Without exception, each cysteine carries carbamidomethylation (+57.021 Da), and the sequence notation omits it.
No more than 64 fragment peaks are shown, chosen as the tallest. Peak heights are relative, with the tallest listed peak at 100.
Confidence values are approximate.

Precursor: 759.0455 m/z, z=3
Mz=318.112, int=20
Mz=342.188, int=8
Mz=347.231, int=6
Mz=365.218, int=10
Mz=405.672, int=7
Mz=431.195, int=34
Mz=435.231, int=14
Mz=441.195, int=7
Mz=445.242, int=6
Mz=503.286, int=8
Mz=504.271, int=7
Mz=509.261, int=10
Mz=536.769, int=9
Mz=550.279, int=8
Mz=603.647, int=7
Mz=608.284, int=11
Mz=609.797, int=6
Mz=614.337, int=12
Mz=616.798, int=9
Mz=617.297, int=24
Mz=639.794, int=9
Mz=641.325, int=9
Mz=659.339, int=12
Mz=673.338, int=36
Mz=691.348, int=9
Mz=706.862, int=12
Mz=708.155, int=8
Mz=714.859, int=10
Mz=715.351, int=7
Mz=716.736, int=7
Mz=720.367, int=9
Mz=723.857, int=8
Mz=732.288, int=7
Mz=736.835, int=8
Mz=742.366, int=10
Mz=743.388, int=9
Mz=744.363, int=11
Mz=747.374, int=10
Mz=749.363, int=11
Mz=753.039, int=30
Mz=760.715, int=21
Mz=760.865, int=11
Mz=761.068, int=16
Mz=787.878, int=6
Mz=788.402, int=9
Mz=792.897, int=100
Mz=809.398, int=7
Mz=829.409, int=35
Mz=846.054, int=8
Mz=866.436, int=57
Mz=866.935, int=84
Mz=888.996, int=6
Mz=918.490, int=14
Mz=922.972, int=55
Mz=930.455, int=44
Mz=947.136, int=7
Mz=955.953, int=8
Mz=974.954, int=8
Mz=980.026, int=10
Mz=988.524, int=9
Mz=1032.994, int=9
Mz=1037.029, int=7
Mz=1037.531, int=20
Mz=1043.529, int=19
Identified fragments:
- 930.455: y8
- 673.338: b12^2
- 829.409: y7
- 753.039: precursor-H2O^3
- 1043.529: y9
- 435.231: b8-H2O^2
- 614.337: b5
- 608.284: b11-NH3^2
- 744.363: y13^2
- 742.366: y6
- 365.218: y3
- 714.859: b13-H2O^2
- 616.798: b11^2
- 641.325: y5
- 788.402: b7
- 955.953: b17^2
- 723.857: b13^2
- 550.279: b10-H2O^2
- 342.188: b6-H2O^2
- 715.351: b13-NH3^2
- 809.398: b15-NH3^2
- 787.878: y14^2
Call: RFPNVSSVETDLTSTFEAFK
Probability: 90%
PTMs: none; Elemental formula: C102H155N25O34; Calculated monoisotopic mass: 2274.1168 Da; Precursor error: -0.9 ppm; Bonds covered: 9 of 19; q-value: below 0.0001; Measured neutral mass: 2274.115 Da; Order taken from the database: R1-V5, V8-D11, F16-E17, A18-K20

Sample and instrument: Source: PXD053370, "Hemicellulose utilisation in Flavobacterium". Material from Flavobacterium sp. F52 was analysed. Whole-cell proteomics of Flavobacterium strains grown on xyloglucan versus glucose as sole carbon source to identify the machinery for xyloglucan utilisation. Triplicate cultures were compared by label-free quantification, revealing an induced polysaccharide utilisation locus (XyGUL). Sample details: strain: DSM2064 (UW101); material: whole cells; medium: minimal A medium with glucose. The sample was digested using trypsin. The data come from Orbitrap Fusion.